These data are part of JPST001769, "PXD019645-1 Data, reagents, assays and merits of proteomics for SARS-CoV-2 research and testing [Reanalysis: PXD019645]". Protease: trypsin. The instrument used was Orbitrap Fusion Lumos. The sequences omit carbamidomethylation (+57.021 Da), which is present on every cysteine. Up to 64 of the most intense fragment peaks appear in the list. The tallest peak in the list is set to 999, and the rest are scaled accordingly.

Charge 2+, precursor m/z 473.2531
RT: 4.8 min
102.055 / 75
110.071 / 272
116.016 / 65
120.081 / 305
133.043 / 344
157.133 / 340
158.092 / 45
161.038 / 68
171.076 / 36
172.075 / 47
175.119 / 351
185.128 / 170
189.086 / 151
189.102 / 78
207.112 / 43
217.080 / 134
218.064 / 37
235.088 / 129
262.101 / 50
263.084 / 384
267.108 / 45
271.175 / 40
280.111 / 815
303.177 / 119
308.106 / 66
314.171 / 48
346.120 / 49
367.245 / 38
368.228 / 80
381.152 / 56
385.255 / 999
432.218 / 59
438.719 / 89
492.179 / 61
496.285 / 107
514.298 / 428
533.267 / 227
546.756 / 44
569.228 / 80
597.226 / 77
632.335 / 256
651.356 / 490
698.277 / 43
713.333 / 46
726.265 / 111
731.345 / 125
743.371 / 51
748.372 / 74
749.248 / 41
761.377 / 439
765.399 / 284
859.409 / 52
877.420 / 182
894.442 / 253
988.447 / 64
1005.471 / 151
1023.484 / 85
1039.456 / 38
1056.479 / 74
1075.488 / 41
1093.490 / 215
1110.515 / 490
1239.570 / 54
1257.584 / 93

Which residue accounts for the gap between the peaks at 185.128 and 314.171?
Taking the difference yields 129.043, in agreement with glutamate (E), residue mass 129.043.

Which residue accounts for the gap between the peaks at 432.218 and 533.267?
The gap comes to 101.049. The residue that fits is threonine (T), residue mass 101.048.

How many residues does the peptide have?
Peptide length = 8 residues.

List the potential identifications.
- ALEVTEQR (0.99)

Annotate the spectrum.
761.377 y6, 175.119 y1, 157.133 a2, 632.335 y5, 533.267 y4, 185.128 b2, 303.177 y2, 102.055 imm(E), 432.218 y3, 743.371 y6-H2O, 314.171 b3, 158.092 y1-NH3

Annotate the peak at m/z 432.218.
The peak at m/z 432.218 comes from y3, that is, the last 3 residues (EQR), charge 1+.

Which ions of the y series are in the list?
y1, y2, y3, y4, y5 and y6.